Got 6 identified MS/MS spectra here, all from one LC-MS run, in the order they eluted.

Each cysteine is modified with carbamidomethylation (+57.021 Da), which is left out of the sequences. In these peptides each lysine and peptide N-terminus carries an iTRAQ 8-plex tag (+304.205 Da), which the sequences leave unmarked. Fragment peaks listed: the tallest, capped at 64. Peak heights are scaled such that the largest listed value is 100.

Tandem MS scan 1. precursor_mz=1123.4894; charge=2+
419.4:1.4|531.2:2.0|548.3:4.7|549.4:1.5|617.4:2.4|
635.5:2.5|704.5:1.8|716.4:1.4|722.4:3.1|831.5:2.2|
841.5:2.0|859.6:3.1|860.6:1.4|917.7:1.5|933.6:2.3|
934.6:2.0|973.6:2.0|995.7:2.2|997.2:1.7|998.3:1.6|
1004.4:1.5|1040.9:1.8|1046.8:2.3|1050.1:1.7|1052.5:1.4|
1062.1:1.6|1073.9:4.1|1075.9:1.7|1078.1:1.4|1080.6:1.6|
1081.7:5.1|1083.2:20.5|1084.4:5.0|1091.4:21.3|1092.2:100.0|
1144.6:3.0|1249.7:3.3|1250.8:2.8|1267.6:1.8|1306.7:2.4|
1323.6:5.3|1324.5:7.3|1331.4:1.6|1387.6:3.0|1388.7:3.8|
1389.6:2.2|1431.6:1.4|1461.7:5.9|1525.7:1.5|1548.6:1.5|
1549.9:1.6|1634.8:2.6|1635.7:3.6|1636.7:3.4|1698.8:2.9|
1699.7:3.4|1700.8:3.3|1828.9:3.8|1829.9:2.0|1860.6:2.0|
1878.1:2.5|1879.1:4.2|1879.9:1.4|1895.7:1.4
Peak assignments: 548.3 = b2 | 549.4 = b2 isotope | 617.4 = b3-H2O | 635.5 = b3 | 722.4 = b4 | 831.5 = a5 | 859.6 = b5 | 860.6 = b5 isotope | 973.6 = b7 | 1144.6 = y9 | 1249.7 = b9 | 1250.8 = b9 isotope | 1306.7 = b10 | 1387.6 = y12 | 1698.8 = y15 | 1699.7 = y15 isotope | 1700.8 = b13
Top candidate: NESSHGGEFGCSM(ox)EELR
Estimated confidence: 0.90
Alternatives: none in contention
PTMs: oxidation on M13
Calculated monoisotopic mass: 2244.9683 Da
Observed mass: 2244.964 Da

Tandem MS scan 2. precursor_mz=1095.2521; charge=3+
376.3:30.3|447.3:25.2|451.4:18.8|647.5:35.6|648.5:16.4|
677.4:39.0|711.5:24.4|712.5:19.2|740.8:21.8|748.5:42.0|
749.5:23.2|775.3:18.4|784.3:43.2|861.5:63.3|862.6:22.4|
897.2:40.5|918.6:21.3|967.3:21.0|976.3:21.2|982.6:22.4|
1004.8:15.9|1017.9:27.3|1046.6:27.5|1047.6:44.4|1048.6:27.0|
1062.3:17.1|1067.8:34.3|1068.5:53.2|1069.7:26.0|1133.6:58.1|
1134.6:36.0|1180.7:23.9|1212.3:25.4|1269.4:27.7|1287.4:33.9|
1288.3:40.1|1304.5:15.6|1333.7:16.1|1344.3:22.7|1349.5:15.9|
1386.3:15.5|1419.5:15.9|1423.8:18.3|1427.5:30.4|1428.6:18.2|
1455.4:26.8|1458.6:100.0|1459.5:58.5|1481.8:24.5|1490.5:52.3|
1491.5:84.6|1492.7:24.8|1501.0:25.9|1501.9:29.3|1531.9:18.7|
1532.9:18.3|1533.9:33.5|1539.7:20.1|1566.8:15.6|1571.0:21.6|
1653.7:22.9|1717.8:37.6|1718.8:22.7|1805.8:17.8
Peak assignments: 376.3 = b1 | 447.3 = b2 | 451.4 = y1 | 677.4 = b4 | 711.5 = y3 | 748.5 = b5 | 749.5 = b5 isotope | 784.3 = b10++ | 861.5 = b6 | 862.6 = b6 isotope | 897.2 = b12++ | 918.6 = b7 | 976.3 = b14++ | 1046.6 = y6 | 1047.6 = b8 | 1048.6 = b8 isotope | 1133.6 = y7 | 1134.6 = y7 isotope | 1212.3 = y17++ | 1287.4 = b20++ | 1304.5 = y19++ | 1333.7 = y9 | 1419.5 = y21++ | 1566.8 = b10 | 1717.8 = y13 | 1718.8 = y13 isotope
Top candidate: AATEALGEKSPEGTTVSGYDIM(ox)K
Estimated confidence: 0.99
Alternatives: none in contention
PTMs: oxidation on M22
Calculated monoisotopic mass: 3282.7422 Da
Observed mass: 3282.734 Da

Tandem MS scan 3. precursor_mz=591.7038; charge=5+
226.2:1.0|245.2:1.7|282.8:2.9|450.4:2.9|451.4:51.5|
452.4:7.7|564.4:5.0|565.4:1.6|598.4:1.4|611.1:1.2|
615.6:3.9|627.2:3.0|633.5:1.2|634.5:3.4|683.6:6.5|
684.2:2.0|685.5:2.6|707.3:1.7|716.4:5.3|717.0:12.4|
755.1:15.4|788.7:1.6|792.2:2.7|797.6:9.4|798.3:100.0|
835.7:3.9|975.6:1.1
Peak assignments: 282.8 = y2++ | 451.4 = y1 | 452.4 = y1 isotope | 564.4 = y2 | 565.4 = y2 isotope | 634.5 = b9++ | 683.6 = b15+++ | 755.1 = b17+++
Top candidate: ENGVTHPIDYHTTDYVDEIK
Estimated confidence: 0.90
Alternatives: none in contention
PTMs: only the fixed ones
Calculated monoisotopic mass: 2953.4919 Da
Observed mass: 2953.483 Da

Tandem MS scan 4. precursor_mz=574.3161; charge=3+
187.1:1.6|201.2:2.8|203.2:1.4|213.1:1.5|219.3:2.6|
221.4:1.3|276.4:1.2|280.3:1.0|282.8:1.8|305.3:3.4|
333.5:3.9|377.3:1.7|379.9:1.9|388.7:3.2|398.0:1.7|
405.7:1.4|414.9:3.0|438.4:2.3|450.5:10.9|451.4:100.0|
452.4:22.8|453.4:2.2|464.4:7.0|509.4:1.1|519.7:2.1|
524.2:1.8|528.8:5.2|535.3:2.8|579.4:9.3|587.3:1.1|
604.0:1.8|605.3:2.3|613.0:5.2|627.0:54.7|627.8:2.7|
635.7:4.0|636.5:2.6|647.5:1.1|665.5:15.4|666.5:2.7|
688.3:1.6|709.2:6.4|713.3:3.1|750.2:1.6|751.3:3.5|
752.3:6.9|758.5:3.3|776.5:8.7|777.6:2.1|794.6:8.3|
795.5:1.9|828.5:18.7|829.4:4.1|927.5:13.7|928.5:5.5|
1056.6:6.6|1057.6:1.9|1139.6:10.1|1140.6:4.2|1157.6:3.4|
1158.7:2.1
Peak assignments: 333.5 = y3++ | 414.9 = b4++ | 438.4 = y5-H2O++ | 451.4 = y1 | 464.4 = b5++ | 528.8 = b6++ | 535.3 = b2-H2O | 579.4 = b7++ | 627.0 = b8-H2O++ | 665.5 = y3 | 666.5 = y3 isotope | 713.3 = b3 | 776.5 = y4-H2O | 794.6 = y4 | 795.5 = y4 isotope | 828.5 = b4 | 829.4 = b4 isotope | 927.5 = b5 | 928.5 = b5 isotope | 1056.6 = b6 | 1057.6 = b6 isotope | 1139.6 = b7-H2O | 1140.6 = b7-H2O isotope | 1157.6 = b7 | 1158.7 = b7 isotope
Top candidate: FTCDVETLK
Estimated confidence: 0.99
Alternatives: none in contention
PTMs: only the fixed ones
Calculated monoisotopic mass: 1719.9327 Da
Observed mass: 1719.926 Da

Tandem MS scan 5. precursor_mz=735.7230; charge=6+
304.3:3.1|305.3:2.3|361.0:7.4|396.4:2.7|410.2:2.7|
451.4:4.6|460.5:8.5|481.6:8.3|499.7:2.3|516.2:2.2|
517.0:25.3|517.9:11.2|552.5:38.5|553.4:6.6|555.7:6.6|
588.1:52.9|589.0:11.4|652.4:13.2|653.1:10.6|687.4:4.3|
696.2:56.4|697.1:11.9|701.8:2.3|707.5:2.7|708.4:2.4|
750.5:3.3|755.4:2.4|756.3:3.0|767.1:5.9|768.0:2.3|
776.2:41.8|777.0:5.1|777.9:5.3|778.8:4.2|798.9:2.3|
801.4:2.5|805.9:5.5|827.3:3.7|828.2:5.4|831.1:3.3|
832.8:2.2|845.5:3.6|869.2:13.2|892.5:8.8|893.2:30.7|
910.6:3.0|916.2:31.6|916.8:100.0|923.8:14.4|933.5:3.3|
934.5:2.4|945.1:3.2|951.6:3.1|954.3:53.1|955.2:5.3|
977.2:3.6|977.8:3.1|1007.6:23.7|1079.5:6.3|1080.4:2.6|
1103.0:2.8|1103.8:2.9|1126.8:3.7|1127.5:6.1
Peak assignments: 451.4 = y1 | 460.5 = y5++ | 517.0 = y6++ | 552.5 = y7++ | 588.1 = y8++ | 652.4 = y9++ or b9++ | 696.2 = y10++ | 776.2 = y11++ | 869.2 = b22+++ | 892.5 = b23+++ or y23-H2O+++ | 916.2 = b24+++ | 933.5 = b6 | 934.5 = b6 isotope | 954.3 = b25+++ | 1007.6 = b26+++ | 1103.8 = y7
Top candidate: LADDVDLEQVANETHGHVGADLAALCSEAALQAIRK
Estimated confidence: 0.98
Alternatives: none in contention
PTMs: only the fixed ones
Calculated monoisotopic mass: 4408.2906 Da
Observed mass: 4408.294 Da

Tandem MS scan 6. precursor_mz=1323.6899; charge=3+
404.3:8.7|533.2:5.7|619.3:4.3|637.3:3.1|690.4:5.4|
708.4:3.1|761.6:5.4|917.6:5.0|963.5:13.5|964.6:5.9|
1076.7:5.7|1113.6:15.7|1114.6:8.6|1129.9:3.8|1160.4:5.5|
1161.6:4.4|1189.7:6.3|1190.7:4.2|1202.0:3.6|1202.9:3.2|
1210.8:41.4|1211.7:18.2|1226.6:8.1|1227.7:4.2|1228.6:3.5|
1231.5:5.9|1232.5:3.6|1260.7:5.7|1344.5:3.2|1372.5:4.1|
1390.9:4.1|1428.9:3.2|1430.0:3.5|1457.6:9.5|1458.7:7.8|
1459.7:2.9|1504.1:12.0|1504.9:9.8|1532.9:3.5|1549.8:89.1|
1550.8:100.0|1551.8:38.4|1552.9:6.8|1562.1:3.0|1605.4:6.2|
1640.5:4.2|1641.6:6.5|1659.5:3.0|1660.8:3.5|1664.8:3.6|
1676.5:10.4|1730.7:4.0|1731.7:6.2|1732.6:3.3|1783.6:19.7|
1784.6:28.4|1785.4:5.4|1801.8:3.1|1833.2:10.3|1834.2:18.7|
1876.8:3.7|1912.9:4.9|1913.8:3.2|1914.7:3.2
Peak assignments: 404.3 = b1 | 533.2 = y4 | 619.3 = b3 | 690.4 = b4 | 963.5 = b7 | 964.6 = b7 isotope | 1076.7 = b8 | 1113.6 = y10 | 1114.6 = y10 isotope | 1189.7 = b9 | 1190.7 = b9 isotope | 1210.8 = b19++ | 1226.6 = y11 | 1227.7 = y11 isotope | 1260.7 = b10 | 1390.9 = y24++ | 1428.9 = b23++ | 1504.1 = y26++ | 1532.9 = y14-NH3 | 1549.8 = y14 | 1550.8 = y14 isotope | 1640.5 = y29++ | 1664.8 = y15 | 1783.6 = y32++
Top candidate: VSQAASDLLAYCEAHVREDPLIIPVPASENPFR
Estimated confidence: 0.90
Alternatives: none in contention
PTMs: only the fixed ones
Calculated monoisotopic mass: 3968.0409 Da
Observed mass: 3968.048 Da

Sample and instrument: Source species: Rattus rattus. Digestion: trypsin. Data were collected with CID fragmentation on LTQ Orbitrap Velos. Fragment m/z values are accurate only to about 0.5.